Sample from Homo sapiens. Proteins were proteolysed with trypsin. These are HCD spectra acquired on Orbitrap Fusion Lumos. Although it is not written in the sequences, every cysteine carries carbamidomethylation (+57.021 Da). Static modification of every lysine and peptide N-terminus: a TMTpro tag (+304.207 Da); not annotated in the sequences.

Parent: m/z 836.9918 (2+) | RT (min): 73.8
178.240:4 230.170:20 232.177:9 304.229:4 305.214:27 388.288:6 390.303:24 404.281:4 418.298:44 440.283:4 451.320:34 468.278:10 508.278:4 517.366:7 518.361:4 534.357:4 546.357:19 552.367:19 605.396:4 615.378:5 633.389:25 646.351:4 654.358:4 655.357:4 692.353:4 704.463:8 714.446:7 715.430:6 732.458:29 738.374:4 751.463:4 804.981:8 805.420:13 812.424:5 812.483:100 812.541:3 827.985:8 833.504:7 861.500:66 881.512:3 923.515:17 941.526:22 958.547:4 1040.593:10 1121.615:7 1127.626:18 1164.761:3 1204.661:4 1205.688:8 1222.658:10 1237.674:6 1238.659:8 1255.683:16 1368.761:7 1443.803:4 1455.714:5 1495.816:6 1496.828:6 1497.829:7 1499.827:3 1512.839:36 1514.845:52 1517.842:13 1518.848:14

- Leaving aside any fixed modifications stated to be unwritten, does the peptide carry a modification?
  No, there is none to report.

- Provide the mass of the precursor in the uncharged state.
  From (m/z − 1.00728) × 2 we get 1671.969 Da.

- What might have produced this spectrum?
  #1 IQSVEPYTK, 0.99

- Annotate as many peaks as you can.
  * 305.214 = tag ion
* 390.303 = a1
* 418.298 = b1
* 451.320 = y1
* 518.361 = a2
* 534.357 = y2-H2O
* 546.357 = b2
* 552.367 = y2
* 605.396 = a3
* 615.378 = b3-H2O
* 633.389 = b3
* 704.463 = a4
* 714.446 = b4-H2O
* 715.430 = y3
* 732.458 = b4
* 812.483 = y4
* 827.985 = p-H2O++
* 833.504 = a5
* 861.500 = b5
* 923.515 = y5-H2O
* 941.526 = y5
* 958.547 = b6
* 1040.593 = y6
* 1121.615 = b7
* 1127.626 = y7
* 1204.661 = b8-H2O
* 1222.658 = b8
* 1237.674 = y8-H2O
* 1238.659 = y8-NH3
* 1255.683 = y8

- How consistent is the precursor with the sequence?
  Calculated m/z 836.9919 implies an error of -0.1 ppm.